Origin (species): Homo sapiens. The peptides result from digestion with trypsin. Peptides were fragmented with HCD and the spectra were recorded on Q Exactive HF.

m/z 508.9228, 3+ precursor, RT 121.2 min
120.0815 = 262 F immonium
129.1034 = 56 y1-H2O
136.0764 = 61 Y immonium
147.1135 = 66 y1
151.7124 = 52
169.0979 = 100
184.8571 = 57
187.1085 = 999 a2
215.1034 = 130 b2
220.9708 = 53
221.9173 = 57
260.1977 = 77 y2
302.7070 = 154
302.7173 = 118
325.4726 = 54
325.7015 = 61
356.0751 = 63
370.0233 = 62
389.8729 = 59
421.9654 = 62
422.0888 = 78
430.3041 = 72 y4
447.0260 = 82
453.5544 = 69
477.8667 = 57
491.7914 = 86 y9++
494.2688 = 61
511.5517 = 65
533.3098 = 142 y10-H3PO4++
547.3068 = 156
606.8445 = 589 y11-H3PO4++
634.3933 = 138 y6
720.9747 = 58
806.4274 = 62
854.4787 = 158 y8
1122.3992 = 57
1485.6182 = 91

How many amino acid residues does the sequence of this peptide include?
13 residues.

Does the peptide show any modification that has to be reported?
Yes, the peptide bears phosphorylation on T4.

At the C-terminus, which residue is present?
Lysine, written K.

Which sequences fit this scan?
DVFT(+79.97)KGYGFGLIK 0.99

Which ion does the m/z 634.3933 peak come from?
Peak at m/z 634.3933, assigned y6: the last 6 residues (GFGLIK), charge 1+.

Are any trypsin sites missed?
missed=1; after K5.

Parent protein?
Non-selective voltage-gated ion channel VDAC1 (VDAC1, P21796), residues 16 to 28.